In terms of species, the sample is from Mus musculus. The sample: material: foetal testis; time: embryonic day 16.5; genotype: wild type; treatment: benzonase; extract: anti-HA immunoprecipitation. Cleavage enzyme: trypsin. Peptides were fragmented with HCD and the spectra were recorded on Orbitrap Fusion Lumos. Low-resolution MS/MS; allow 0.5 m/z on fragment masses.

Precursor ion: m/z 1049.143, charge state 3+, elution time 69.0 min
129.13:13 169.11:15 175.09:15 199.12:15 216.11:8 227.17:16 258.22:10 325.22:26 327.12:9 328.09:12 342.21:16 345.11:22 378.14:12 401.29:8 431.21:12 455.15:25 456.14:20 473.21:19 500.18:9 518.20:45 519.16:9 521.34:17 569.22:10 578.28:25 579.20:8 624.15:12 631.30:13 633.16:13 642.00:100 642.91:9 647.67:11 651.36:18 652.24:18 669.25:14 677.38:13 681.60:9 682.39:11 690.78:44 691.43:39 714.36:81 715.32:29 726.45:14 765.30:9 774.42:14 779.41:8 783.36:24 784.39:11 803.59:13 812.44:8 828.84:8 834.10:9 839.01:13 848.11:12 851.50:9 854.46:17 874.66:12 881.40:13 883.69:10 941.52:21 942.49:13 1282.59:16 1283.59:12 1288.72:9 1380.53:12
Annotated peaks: y1 at 175.09; y3 at 431.21; y4 at 518.20; y6 at 714.36; y7 at 881.40; y12 at 1380.53; y12^2 at 690.78; y13^2 at 726.45; y24^2 at 1288.72; b2 at 216.11; b3 at 345.11; b4 at 473.21; b6 at 669.25; b15^2 at 812.44; b16^2 at 848.11; b17^2 at 883.69; y4-18 at 500.18; y7-98 at 783.36; y8-98 at 854.46; y12-98 at 1282.59; y12-98^2 at 642.00; y13-98^2 at 677.38; b3-18 at 327.12; b3-17 at 328.09; b4-18 at 455.15; b6-18 at 651.36; b6-17 at 652.24; b7-18 at 779.41; b15-18^2 at 803.59; b16-18^2 at 839.01; y9-98 or y17-18^2 at 941.52; y4 M+1 at 519.16; y6 M+1 at 715.32; y7-98 M+1 at 784.39
Putative IDs:
* QSEQPVKPVGPVM[Oxidation]DDAAPEDSAS[Phospho]PVSQQR 95%
Elemental formula: C127H206N37O52PS | Backbone bonds with an ion: 13 of 28 | Precursor neutral mass: 3144.407 Da | Order taken from the database: Q1-S2, K7-D15, P18-A22, P24-V25